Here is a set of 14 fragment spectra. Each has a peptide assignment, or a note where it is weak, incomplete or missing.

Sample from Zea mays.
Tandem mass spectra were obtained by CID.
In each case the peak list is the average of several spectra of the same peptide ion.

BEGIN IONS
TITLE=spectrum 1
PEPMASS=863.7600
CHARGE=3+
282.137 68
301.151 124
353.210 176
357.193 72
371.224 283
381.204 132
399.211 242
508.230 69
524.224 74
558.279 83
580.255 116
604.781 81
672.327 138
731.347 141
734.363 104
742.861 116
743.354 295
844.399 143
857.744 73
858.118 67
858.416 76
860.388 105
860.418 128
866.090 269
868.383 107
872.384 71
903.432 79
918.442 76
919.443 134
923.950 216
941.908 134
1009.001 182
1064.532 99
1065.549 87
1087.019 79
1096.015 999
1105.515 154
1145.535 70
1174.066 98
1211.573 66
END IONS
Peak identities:
* 558.279 = y5
* 672.327 = y6
* 743.354 = y7
* 844.399 = y8
* 1105.515 = y11
* 1096.015 = y20²⁺
* 1145.535 = y21²⁺
* 399.211 = b4
* 742.861 = b13²⁺
* 923.950 = b17²⁺
* 1174.066 = b22²⁺
* 1087.019 = y20-H2O²⁺
* 282.137 = b3-H2O
* 381.204 = b4-H2O
* 371.224 = a4
* 857.744 = precursor-H2O³⁺
Leading candidate: ELGVPIVM(ox)HDYLTGGFTANTTLSH
Confidence: highly likely
Alternative assignments: none
Molecular formula: C115H177N29O37S; Bonds covered: 8 of 23

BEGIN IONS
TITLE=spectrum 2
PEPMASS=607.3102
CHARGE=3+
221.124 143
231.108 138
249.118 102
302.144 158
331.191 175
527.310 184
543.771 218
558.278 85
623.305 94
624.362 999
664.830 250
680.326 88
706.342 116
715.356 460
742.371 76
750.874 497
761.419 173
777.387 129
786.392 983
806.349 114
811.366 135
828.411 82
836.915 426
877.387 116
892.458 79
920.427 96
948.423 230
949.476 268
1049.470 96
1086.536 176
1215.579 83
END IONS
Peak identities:
* 331.191 = y3
* 527.310 = y5
* 624.362 = y6
* 761.419 = y7
* 892.458 = y8
* 949.476 = y9
* 1086.536 = y10
* 543.771 = y10²⁺
* 1215.579 = y11
* 664.830 = y12²⁺
* 715.356 = y13²⁺
* 750.874 = y14²⁺
* 786.392 = y15²⁺
* 836.915 = y16²⁺
* 558.278 = y16³⁺
* 249.118 = b2
* 777.387 = y15-H2O²⁺
* 231.108 = b2-H2O
* 302.144 = b3-H2O
* 221.124 = a2
Leading candidate: FTAATLEHGMHPPVSPK
Confidence: almost certain
Alternative assignments: none
Molecular formula: C82H126N22O23S; Bonds covered: 13 of 16

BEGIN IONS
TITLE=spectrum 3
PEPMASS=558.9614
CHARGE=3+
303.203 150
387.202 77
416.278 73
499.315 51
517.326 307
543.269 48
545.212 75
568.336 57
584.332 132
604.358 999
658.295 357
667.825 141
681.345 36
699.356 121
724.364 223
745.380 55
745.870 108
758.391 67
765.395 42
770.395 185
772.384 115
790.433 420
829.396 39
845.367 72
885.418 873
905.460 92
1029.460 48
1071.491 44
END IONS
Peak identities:
* 303.203 = y3
* 416.278 = y4
* 517.326 = y5
* 604.358 = y6
* 790.433 = y7
* 905.460 = y8
* 667.825 = y12²⁺
* 724.364 = y13²⁺
* 584.332 = b6
* 699.356 = b7
* 770.395 = b8
* 885.418 = b9
* 1071.491 = b10
* 499.315 = y5-H2O
* 387.202 = y7-NH3²⁺
* 772.384 = y14-NH3²⁺
* 681.345 = b7-H2O
Leading candidate: GGILKDDADWSTLGVK
Confidence: almost certain
Alternative assignments: none
Molecular formula: C74H119N19O25; Bonds covered: 10 of 15

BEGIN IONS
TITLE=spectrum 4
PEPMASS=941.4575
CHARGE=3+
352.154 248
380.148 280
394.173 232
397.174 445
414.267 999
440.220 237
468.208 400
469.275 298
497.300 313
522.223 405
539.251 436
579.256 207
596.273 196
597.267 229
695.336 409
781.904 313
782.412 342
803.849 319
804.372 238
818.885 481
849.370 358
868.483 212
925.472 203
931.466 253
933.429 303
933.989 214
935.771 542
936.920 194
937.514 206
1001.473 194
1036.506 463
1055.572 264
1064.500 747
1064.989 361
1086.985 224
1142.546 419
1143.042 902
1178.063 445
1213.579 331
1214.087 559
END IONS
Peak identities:
* 414.267 = y4
* 1064.500 = y19²⁺
* 1142.546 = y21²⁺
* 1178.063 = y22²⁺
* 1213.579 = y23²⁺
* 397.174 = b5
* 539.251 = b7
* 596.273 = b8
* 695.336 = b9
* 849.370 = b18²⁺
* 380.148 = b5-NH3
* 522.223 = b7-NH3
* 935.771 = precursor-NH3³⁺
* 394.173 = internal GAQH
* 1064.989 = y19²⁺ M+1
* 1143.042 = y21²⁺ M+1
* 1214.087 = y23²⁺ M+1
Leading candidate: GPNGAAAGVGAQHSQC(cam)YAAWFAHVPGLK
Confidence: highly likely
Alternative assignments: none
Molecular formula: C126H184N38O35S; Bonds covered: 7 of 27

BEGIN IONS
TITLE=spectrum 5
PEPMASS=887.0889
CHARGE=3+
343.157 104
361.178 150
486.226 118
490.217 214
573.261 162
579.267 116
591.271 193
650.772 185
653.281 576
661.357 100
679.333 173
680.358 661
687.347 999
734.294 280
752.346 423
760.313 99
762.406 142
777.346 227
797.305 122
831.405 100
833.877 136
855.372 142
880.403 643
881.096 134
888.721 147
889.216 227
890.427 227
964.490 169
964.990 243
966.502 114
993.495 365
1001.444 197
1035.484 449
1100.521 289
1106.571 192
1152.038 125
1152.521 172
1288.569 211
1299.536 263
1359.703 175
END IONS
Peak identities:
* 361.178 = y3
* 490.217 = y4
* 653.281 = y5
* 752.346 = y6
* 880.403 = y7
* 993.495 = y8
* 1106.571 = y9
* 1359.703 = y12
* 680.358 = y12²⁺
* 1152.038 = y20²⁺
* 591.271 = b5
* 855.372 = b7
* 486.226 = b4-H2O
* 573.261 = b5-H2O
* 1152.521 = y20²⁺ M+1
Leading candidate: EQVFSTYSDN(deam)QPGVLIQVYEGER
Confidence: more likely than not
Alternative assignments: EQVFSTYSDNQ(deam)PGVLIQVYEGER (less likely)
Localization is not certain.

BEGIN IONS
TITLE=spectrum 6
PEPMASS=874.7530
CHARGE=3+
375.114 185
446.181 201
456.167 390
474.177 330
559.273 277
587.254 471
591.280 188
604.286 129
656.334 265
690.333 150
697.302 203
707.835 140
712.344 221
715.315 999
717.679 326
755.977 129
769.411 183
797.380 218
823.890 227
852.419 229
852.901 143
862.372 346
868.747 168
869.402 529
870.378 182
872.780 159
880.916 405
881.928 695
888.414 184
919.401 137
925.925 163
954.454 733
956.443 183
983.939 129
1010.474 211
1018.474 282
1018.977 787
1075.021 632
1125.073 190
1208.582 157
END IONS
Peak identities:
* 559.273 = y6
* 656.334 = y7
* 591.280 = y12²⁺
* 823.890 = y17²⁺
* 852.419 = y18²⁺
* 880.916 = y19²⁺
* 954.454 = y20²⁺
* 1018.474 = y21²⁺
* 1075.021 = y22²⁺
* 375.114 = b4
* 474.177 = b5
* 587.254 = b6
* 715.315 = b7
* 862.372 = b8
* 919.401 = b9
* 983.939 = b20²⁺
* 456.167 = b5-H2O
* 697.302 = b7-H2O
* 446.181 = a5
* 868.747 = precursor-H2O³⁺
Leading candidate: GDDSVLQFGGGTLGHPWGNAPGAAANR
Confidence: highly likely
Alternative assignments: none
Molecular formula: C113H168N36O37; Bonds covered: 10 of 26

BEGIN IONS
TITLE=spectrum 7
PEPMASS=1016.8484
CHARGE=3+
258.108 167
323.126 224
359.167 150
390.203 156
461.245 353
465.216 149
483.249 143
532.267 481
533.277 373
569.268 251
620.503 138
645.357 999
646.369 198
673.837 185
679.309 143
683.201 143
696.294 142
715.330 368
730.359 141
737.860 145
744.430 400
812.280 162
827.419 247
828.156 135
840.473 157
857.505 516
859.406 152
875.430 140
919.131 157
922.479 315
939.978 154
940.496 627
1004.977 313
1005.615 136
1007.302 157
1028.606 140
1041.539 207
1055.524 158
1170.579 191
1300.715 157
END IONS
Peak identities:
* 390.203 = y3
* 461.245 = y4
* 532.267 = y5
* 645.357 = y6
* 744.430 = y7
* 857.505 = y8
* 939.978 = y18²⁺
* 258.108 = b2
* 827.419 = b7
* 940.496 = b8
* 1041.539 = b9
* 1170.579 = b10
* 840.473 = y8-NH3
* 569.268 = b5-NH3
* 922.479 = b8-H2O
* 646.369 = y6 M+1
Leading candidate: EQTLNQLLTEMDGFEGNTGIIVIAATNR
Confidence: highly likely
Alternative assignments: none
Molecular formula: C130H214N36O46S; Bonds covered: 11 of 27

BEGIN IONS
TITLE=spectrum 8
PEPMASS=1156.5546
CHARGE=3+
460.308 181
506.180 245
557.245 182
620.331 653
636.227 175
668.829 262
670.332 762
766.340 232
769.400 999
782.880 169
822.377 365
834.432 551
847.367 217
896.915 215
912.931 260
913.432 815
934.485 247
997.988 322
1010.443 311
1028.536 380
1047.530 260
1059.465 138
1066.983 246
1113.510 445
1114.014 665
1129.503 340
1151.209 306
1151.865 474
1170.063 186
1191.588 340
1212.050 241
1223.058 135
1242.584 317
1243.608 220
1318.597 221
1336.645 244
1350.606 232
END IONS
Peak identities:
* 460.308 = y4
* 620.331 = y5
* 834.432 = y7
* 1047.530 = y9
* 1191.588 = y11
* 912.931 = y17²⁺
* 997.988 = y19²⁺
* 1113.510 = y21²⁺
* 1170.063 = y22²⁺
* 557.245 = b5
* 670.332 = b6
* 769.400 = b7
* 1129.503 = b10
* 1242.584 = b11
* 1318.597 = y13-NH3
* 1114.014 = y21²⁺ M+1
* 1243.608 = b11 M+1
Leading candidate: EEGIQIVC(cam)EAIC(cam)AGIFNDLGSGSNVDVC(cam)VITK
Confidence: highly likely
Alternative assignments: none
Molecular formula: C146H239N39O52S3; Bonds covered: 12 of 31

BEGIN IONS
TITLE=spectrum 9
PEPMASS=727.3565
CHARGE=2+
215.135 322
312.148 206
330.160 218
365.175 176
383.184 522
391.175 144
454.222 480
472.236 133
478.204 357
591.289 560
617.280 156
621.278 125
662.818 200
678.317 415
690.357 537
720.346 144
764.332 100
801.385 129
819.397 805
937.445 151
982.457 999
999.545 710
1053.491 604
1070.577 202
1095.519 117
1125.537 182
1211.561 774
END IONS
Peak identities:
* 391.175 = y3
* 478.204 = y4
* 591.289 = y5
* 690.357 = y6
* 819.397 = y7
* 982.457 = y8
* 1053.491 = y9
* 1211.561 = y11
* 662.818 = y12²⁺
* 330.160 = b3
* 472.236 = b5
* 764.332 = b7
* 801.385 = y7-H2O
* 312.148 = b3-H2O
* 383.184 = b4-H2O
* 454.222 = b5-H2O
* 617.280 = b6-H2O
* 215.135 = a2
Leading candidate: EISAAYEVLSDEK
Confidence: almost certain
Alternative assignments: none
Molecular formula: C63H100N14O25; Bonds covered: 10 of 12

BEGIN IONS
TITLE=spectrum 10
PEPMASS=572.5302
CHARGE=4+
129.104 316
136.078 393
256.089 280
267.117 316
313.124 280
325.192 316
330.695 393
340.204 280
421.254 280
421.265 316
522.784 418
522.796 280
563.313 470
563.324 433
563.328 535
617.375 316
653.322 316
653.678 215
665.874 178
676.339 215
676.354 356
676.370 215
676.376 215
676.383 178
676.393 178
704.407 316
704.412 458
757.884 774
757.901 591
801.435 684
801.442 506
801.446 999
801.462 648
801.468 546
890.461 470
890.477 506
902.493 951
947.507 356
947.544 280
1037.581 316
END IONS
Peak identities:
* 421.254 = y3
* 890.477 = y7
* 676.354 = y11²⁺
* 757.884 = y12²⁺
* 653.322 = y17³⁺
* 330.695 = y5-H2O²⁺
* 136.078 = imm. Y
Leading candidate: GNGTGGESIYGEKFPDEKFVR
Confidence: highly likely
Alternative assignments: none
Molecular formula: C101H151N27O34; Bonds covered: 5 of 20

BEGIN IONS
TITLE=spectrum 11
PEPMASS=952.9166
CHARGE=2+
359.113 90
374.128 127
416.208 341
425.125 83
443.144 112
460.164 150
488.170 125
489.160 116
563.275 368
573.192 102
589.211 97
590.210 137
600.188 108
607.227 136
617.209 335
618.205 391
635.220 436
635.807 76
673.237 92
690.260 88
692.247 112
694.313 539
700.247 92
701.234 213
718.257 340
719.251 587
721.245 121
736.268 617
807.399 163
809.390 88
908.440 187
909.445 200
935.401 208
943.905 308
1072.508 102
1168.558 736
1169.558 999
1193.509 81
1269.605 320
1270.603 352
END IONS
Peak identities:
* 416.208 = y4
* 563.275 = y5
* 694.313 = y6
* 807.399 = y7
* 908.440 = y8
* 1168.558 = y10
* 1269.605 = y11
* 374.128 = b3-H2O
* 489.160 = b4-H2O
* 618.205 = b5-H2O
* 719.251 = b6-H2O
* 943.905 = precursor-H2O²⁺
* 909.445 = y8 M+1
* 1169.558 = y10 M+1
* 1270.603 = y11 M+1
Leading candidate: EFDN(deam)ETPYTIMFGPDK
Confidence: highly likely
Alternative assignments: none
Molecular formula: C86H121N17O30S; Bonds covered: 7 of 15

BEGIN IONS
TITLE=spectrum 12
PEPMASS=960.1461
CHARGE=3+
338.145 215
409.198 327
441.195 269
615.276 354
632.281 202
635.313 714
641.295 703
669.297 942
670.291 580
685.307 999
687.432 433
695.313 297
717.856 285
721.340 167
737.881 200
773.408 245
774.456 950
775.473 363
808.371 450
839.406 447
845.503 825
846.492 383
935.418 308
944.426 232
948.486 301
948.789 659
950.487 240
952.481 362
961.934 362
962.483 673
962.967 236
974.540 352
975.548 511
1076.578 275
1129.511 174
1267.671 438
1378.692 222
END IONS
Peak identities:
* 687.432 = y6
* 774.456 = y7
* 845.503 = y8
* 974.540 = y9
* 1378.692 = y13
* 737.881 = y14-NH3²⁺
* 409.198 = b4-H2O
* 775.473 = y7 M+1
* 846.492 = y8 M+1
Leading candidate: EPSILLC(cam)DEATSALDSTTEASILNSLK
Confidence: about even
Alternative assignments: none

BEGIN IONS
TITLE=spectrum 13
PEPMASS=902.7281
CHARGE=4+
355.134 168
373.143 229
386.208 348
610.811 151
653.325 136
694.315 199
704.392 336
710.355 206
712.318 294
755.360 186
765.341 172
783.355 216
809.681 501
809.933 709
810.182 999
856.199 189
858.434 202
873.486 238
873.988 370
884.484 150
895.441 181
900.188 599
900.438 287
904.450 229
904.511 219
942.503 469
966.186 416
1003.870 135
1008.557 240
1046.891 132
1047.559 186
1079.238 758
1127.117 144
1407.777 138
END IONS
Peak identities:
* 386.208 = y4
* 884.484 = y8
* 1407.777 = y13
* 704.392 = y13²⁺
* 873.486 = y16²⁺
* 1008.557 = y20²⁺
* 942.503 = y27³⁺
* 966.186 = y28³⁺
* 1003.870 = y29³⁺
* 1046.891 = y30³⁺
* 1079.238 = y31³⁺
* 809.681 = y31⁴⁺
* 856.199 = y32⁴⁺
* 373.143 = b3
* 712.318 = b6
* 783.355 = b7
* 355.134 = b3-H2O
* 694.315 = b6-H2O
* 765.341 = b7-H2O
* 755.360 = a7
* 809.933 = y31⁴⁺ M+1
* 810.182 = y31⁴⁺ M+2
* 873.988 = y16²⁺ M+1
Leading candidate: EGWPELAPYEAIHVGAAAPQIPEALIEQLKPGGR
Confidence: highly likely
Alternative assignments: none
Molecular formula: C165H255N43O48; Bonds covered: 11 of 33

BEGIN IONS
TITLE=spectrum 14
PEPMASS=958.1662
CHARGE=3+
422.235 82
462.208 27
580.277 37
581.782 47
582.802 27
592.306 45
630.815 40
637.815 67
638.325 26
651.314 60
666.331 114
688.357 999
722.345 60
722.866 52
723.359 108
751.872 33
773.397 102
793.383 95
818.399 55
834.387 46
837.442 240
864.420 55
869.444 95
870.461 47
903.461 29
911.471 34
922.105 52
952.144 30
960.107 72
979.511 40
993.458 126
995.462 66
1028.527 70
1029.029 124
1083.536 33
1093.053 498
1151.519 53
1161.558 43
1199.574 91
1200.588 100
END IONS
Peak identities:
* 688.357 = y6
* 1199.574 = y11
* 580.277 = b7
* 651.314 = b8
* 722.345 = b9
* 793.383 = b10
* 864.420 = b11
* 993.458 = b12
* 1161.558 = b14
* 637.815 = b15²⁺
* 666.331 = b16²⁺
* 722.866 = b17²⁺
* 773.397 = b18²⁺
* 837.442 = b19²⁺
* 1028.527 = b23²⁺
* 1093.053 = b24²⁺
* 952.144 = precursor-H2O³⁺
* 422.235 = internal PPQV
* 638.325 = b15²⁺ M+1
* 1029.029 = b23²⁺ M+1
* 1200.588 = y11 M+1
Leading candidate: GHTAAAAAAAAEPALGLTKPN(deam)AVEPPQVTF
Confidence: highly likely
Alternative assignments: none
Molecular formula: C128H202N34O41; Bonds covered: 14 of 29